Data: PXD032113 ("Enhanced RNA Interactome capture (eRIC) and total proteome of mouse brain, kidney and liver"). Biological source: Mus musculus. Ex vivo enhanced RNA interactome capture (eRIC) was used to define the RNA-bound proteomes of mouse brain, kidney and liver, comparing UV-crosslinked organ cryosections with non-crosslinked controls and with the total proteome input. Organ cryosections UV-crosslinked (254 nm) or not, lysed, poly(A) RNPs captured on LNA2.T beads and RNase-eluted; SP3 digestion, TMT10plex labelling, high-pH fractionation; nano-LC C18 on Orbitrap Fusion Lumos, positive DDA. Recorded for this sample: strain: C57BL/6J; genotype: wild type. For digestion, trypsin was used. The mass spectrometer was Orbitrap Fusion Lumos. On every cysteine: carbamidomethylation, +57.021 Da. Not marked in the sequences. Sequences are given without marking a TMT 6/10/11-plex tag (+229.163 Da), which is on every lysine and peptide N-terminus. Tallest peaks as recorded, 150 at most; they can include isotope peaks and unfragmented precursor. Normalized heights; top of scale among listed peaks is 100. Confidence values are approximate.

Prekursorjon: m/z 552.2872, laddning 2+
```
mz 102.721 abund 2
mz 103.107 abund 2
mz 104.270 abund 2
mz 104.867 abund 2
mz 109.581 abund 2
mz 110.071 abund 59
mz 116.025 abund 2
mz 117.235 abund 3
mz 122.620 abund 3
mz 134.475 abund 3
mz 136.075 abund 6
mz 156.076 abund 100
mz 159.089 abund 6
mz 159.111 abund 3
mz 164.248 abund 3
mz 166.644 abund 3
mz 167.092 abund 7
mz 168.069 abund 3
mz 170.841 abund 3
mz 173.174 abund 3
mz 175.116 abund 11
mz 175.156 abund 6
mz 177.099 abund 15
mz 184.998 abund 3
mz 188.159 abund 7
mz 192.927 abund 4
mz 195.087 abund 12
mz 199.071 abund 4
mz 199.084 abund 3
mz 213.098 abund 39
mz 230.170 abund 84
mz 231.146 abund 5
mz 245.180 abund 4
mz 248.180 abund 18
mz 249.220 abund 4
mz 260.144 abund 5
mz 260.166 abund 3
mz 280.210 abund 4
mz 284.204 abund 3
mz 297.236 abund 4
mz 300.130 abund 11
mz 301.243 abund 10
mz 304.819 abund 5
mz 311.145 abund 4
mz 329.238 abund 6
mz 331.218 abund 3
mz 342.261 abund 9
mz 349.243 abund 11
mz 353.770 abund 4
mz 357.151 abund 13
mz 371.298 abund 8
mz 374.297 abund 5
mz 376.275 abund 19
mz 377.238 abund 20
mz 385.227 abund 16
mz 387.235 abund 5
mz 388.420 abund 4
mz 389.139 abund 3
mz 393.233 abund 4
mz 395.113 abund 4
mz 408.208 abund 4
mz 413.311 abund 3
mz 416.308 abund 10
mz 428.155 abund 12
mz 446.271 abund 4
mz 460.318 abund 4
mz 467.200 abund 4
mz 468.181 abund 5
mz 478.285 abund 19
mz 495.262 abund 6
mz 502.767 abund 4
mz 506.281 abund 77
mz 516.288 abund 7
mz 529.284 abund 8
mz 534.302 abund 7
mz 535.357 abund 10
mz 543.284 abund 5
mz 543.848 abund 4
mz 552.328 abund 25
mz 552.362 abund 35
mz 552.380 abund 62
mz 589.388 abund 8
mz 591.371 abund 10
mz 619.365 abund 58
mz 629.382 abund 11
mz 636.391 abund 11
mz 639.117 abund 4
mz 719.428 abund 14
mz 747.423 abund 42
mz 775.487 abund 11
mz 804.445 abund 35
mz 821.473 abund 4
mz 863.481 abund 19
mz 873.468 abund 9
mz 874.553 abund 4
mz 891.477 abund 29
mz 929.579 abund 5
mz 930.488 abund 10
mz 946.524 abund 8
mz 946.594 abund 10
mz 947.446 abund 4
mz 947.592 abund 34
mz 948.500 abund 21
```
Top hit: FELQGSGH - 99%
Formula: C46[13C]4H75N12[15N]O15; Precursor mass error: -1.1 ppm; Explained intensity: 55%; Bonds covered: 7 of 7; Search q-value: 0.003; Protein match: von Willebrand factor A domain-containing protein 8 (Vwa8, Q8CC88); Location: 361-368; Protein's organism: Mus musculus; Neutral mass: 1102.560 Da; Specificity: one end was not made by the enzyme; Order taken from the database: none
Ions assigned: 110.071 [immonium H] | 156.076 [y_1] | 195.087 [y_2-H2O] | 213.098 [y_2] | 230.170 [whole tag] | 300.130 [y_3] | 349.243 [a_1] | 357.151 [y_4] | 377.238 [b_1] | 467.200 [y_5-H2O] | 468.181 [y_5-NH3] | 478.285 [a_2] | 506.281 [b_2] | 543.284 [prec-H2O^2] | 591.371 [a_3] | 619.365 [b_3] | 719.428 [a_4] | 747.423 [b_4] | 804.445 [b_5] | 863.481 [a_6] | 873.468 [b_6-H2O] | 891.477 [b_6] | 930.488 [b_7-H2O] | 948.500 [b_7]